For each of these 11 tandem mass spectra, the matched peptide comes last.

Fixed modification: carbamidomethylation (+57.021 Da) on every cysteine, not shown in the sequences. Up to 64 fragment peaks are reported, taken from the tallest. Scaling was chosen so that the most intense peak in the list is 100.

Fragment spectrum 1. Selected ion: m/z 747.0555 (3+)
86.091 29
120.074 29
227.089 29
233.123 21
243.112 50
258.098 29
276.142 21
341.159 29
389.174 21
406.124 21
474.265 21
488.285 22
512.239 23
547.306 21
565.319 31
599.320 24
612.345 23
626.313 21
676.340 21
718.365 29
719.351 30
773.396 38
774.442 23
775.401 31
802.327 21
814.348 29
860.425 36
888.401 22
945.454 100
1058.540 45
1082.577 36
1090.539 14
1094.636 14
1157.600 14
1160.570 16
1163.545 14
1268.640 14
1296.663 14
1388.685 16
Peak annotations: 547.306 = y5, 676.340 = y6 +E, 773.396 = y7 +P, 945.454 = y9 +GD, 1058.540 = y10 +L, 1157.600 = y11 +V, 612.345 = b5, 1082.577 = b9, 1268.640 = y12-H2O
Proposed peptide: LQELQVLEEVLGDPELTGEK
Reliability: fairly high, 90%
Monoisotopic mass: 2238.1631 Da
Error: -8.2 ppm
Intensity explained: 30%
Backbone bonds with an ion: 7 of 19
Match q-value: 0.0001
Taxon: Homo sapiens

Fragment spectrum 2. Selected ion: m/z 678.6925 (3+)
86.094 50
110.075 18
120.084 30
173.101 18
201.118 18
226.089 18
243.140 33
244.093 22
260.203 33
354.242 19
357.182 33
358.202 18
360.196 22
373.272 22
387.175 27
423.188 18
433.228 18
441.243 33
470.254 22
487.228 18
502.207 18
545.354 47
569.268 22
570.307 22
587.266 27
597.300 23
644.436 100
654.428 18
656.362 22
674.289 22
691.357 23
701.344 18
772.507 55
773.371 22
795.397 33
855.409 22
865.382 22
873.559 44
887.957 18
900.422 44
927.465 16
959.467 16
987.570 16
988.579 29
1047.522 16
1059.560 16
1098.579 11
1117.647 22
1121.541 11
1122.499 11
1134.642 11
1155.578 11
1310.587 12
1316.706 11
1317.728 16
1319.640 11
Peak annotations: 373.272 = y3 +LIK, 545.354 = y5 +TA, 644.436 = y6 +V, 772.507 = y7 +Q, 987.570 = y9 +NT, 1134.642 = y10 +F, 357.182 = b3 +IEN, 470.254 = b4 +L, 900.422 = b8, 1117.647 = y10-NH3, 1316.706 = y12-H2O, 1317.728 = y12-NH3, 887.957 = y16-NH3(2+), 86.094 = immonium L/I
Proposed peptide: IENLTEEAFNTQVTALIK
Reliability: fairly high, 90%
Monoisotopic mass: 2033.0681 Da
Error: -6.1 ppm
Intensity explained: 35%
Backbone bonds with an ion: 8 of 17
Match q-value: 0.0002
Taxon: Homo sapiens

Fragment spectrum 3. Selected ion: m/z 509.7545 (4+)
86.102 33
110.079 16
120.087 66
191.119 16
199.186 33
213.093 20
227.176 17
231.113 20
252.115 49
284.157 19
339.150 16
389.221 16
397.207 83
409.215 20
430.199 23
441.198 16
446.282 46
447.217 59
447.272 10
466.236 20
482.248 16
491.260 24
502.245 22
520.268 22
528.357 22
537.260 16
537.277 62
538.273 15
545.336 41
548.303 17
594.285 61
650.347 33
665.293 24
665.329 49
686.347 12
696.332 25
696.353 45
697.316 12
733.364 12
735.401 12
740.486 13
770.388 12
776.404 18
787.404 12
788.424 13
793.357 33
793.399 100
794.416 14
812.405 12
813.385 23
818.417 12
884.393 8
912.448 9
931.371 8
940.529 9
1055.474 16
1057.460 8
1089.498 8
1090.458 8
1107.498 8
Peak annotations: 447.217 = y4, 594.285 = y5 +F, 665.329 = y6 +A, 812.405 = y7 +F, 466.236 = b4, 537.277 = b5 +A, 491.260 = b9(2+), 686.347 = b13(2+), 430.199 = y4-NH3, 482.248 = b9-H2O(2+)
Proposed peptide: NHTLALTETGSVFAFGENK
Reliability: fairly high, 90%
Monoisotopic mass: 2035.0011 Da
Error: -6.0 ppm
Intensity explained: 23%
Backbone bonds with an ion: 7 of 18
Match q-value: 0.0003
Taxon: Homo sapiens

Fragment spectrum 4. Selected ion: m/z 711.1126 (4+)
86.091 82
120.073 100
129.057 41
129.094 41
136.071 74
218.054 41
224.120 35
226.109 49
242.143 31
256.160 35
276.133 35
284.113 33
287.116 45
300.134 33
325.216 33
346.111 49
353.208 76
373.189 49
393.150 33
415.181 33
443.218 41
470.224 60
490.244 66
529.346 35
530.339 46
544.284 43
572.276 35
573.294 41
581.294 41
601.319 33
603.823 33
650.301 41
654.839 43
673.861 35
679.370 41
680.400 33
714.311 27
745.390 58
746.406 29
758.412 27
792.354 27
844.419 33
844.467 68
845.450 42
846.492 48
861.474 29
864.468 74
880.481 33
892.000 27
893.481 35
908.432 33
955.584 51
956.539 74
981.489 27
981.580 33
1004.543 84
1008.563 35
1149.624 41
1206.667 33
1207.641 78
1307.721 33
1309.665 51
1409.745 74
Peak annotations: 529.346 = y4, 844.467 = y6 +WE, 1149.624 = y9 +PAH, 603.823 = y10(2+) +G, 1004.543 = y18(2+), 346.111 = b3 +GCQ, 572.276 = b5 +LL
Proposed peptide: GCQLLVYPGAFNLTTGPAHWELLQR
Reliability: fairly high, 90%
Monoisotopic mass: 2840.4432 Da
Error: -7.7 ppm
Intensity explained: 12%
Backbone bonds with an ion: 7 of 24
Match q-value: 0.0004
Taxon: Homo sapiens

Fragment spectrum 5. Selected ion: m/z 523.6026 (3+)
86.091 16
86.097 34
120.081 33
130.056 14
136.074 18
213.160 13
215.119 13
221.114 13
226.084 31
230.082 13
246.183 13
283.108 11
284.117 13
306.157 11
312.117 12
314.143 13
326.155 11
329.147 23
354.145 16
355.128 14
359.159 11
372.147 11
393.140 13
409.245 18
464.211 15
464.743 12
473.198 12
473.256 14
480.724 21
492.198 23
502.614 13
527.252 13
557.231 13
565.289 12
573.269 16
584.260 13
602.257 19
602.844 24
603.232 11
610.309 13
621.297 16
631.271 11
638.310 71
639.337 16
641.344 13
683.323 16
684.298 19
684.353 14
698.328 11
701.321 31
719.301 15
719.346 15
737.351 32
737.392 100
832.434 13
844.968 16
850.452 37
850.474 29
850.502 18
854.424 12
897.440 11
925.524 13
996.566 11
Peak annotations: 246.183 = y2 +VK, 409.245 = y3 +Y, 638.310 = y5 +DN, 737.392 = y6 +V, 850.474 = y7 +L, 372.147 = b4, 719.346 = b7 +FTV, 832.434 = b8 +L, 621.297 = y5-NH3, 226.084 = b2-H2O, 283.108 = b3-H2O, 354.145 = b4-H2O, 355.128 = b4-NH3, 602.257 = b6-H2O, 603.232 = b6-NH3, 701.321 = b7-H2O, 213.160 = internal VL, 329.147 = internal VDN, 86.097 = immonium L/I, 120.081 = immonium F, 136.074 = immonium Y
Proposed peptide: ENGAFTVLVDNYVK
Reliability: fairly high, 90%
Monoisotopic mass: 1567.7882 Da
Error: -1.4 ppm
Intensity explained: 46%
Backbone bonds with an ion: 6 of 13
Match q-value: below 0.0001
Taxon: Homo sapiens

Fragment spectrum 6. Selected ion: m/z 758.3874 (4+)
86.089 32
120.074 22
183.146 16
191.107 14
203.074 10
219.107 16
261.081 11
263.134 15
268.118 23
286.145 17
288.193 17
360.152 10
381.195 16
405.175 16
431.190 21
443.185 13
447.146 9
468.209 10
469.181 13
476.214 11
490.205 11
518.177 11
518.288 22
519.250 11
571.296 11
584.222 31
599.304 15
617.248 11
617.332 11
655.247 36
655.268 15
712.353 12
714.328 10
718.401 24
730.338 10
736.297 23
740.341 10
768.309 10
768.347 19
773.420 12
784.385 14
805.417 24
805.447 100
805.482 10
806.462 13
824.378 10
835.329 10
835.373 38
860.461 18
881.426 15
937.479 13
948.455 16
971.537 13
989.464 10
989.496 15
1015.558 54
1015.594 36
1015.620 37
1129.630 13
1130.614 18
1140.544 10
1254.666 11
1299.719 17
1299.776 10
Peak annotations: 518.288 = y4, 718.401 = y6 +TV, 805.447 = y7 +S, 1015.594 = y9 +PI, 1129.630 = y10 +N, 1299.719 = y12 +GL, 405.175 = b4, 476.214 = b5 +A, 736.297 = b7 +ME, 835.373 = b8 +V, 948.455 = b9 +I, 599.304 = internal PSTLAE
Proposed peptide: AFADAMEVIPSTLAENAGLNPISTVTELR
Reliability: fairly high, 90%
Monoisotopic mass: 3029.5380 Da
Error: -5.8 ppm
Intensity explained: 29%
Backbone bonds with an ion: 11 of 28
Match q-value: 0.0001
Taxon: Homo sapiens

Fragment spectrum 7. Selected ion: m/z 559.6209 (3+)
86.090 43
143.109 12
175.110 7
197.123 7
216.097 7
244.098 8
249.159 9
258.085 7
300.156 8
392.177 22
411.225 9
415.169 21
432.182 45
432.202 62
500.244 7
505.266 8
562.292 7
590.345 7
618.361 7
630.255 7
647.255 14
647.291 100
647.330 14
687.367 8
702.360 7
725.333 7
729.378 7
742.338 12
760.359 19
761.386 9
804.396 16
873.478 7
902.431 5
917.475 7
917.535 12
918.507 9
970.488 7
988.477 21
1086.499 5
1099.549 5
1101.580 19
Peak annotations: 432.202 = y3 +PCR, 647.291 = y5 +SQ, 873.478 = y7 +LL, 988.477 = y8 +D, 1101.580 = y9 +L, 300.156 = b3 +GLE, 415.169 = y3-NH3, 630.255 = y5-NH3, 970.488 = y8-H2O, 216.097 = internal SQ, 505.266 = internal LYLD
Proposed peptide: GLELYLDLLSQPCR
Reliability: fairly high, 90%
Monoisotopic mass: 1675.8603 Da
Error: -11.6 ppm
Intensity explained: 43%
Backbone bonds with an ion: 6 of 13
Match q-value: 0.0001
Taxon: Homo sapiens

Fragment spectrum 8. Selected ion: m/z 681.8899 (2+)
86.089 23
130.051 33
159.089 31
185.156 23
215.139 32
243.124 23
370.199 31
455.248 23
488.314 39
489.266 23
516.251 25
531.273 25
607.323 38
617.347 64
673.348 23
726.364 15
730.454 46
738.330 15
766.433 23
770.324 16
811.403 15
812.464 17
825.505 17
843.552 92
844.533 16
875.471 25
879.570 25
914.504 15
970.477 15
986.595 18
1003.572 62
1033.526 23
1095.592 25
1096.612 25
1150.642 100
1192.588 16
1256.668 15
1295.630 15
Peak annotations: 730.454 = y6, 1003.572 = y8 +CL, 1150.642 = y9 +F, 875.471 = b7, 516.251 = internal CLLE
Proposed peptide: LVFCLLELLSR
Reliability: fairly high, 90%
Monoisotopic mass: 1361.7741 Da
Error: -6.5 ppm
Intensity explained: 23%
Backbone bonds with an ion: 4 of 10
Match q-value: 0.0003
Taxon: Homo sapiens

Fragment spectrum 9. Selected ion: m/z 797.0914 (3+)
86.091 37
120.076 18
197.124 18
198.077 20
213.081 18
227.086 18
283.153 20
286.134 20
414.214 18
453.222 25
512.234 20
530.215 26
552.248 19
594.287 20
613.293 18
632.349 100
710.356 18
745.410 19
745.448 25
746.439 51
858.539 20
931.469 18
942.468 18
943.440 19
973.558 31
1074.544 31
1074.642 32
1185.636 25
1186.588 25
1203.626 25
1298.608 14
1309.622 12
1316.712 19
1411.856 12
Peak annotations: 632.349 = y6, 745.448 = y7 +I, 858.539 = y8 +I, 973.558 = y9 +D, 1203.626 = y11 +ET, 1316.712 = y12 +I, 1185.636 = y11-H2O, 530.215 = b5-NH3, 942.468 = b9-H2O, 943.440 = b9-NH3
Proposed peptide: TETTNINSVIIETDIIGSDLLK
Reliability: fairly high, 90%
Monoisotopic mass: 2388.2636 Da
Error: -4.7 ppm
Intensity explained: 37%
Backbone bonds with an ion: 6 of 21
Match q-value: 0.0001
Taxon: Homo sapiens

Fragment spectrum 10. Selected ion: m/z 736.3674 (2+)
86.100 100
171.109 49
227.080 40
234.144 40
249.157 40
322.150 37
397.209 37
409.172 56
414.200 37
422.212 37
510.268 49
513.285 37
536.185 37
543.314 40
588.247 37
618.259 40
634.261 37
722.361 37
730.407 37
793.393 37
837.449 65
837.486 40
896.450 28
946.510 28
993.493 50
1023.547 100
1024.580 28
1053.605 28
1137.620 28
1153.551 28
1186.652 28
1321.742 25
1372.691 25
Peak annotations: 234.144 = y2 +SK, 397.209 = y3 +Y, 837.486 = y7, 1023.547 = y8 +W, 1372.691 = y11 +ADY, 171.109 = b2 +VA
Proposed peptide: VADYWLDVLYSK
Reliability: fairly high, 90%
Monoisotopic mass: 1470.7395 Da
Error: -13.1 ppm
Intensity explained: 21%
Backbone bonds with an ion: 6 of 11
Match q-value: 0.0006
Taxon: Homo sapiens

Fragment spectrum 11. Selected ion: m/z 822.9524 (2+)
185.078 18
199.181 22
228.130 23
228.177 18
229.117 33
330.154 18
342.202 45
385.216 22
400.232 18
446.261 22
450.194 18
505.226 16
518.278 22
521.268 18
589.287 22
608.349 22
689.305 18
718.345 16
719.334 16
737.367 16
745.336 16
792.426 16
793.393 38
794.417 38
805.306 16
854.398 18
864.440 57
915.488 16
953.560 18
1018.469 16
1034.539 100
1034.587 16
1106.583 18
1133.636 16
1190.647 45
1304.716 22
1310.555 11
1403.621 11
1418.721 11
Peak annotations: 446.261 = y4, 793.393 = y7 +PYS, 864.440 = y8 +A, 1034.539 = y10 +GL, 1133.636 = y11 +V, 1190.647 = y12 +G, 342.202 = b3 +LID, 199.181 = a2
Proposed peptide: LIDLGVGLAPYSAVEK
Reliability: fairly high, 90%
Monoisotopic mass: 1643.9134 Da
Error: -14.1 ppm
Intensity explained: 38%
Backbone bonds with an ion: 7 of 15
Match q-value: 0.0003
Taxon: Homo sapiens

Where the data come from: In terms of species, the sample is from Homo sapiens. enzyme=trypsin. MS used: TripleTOF 5600.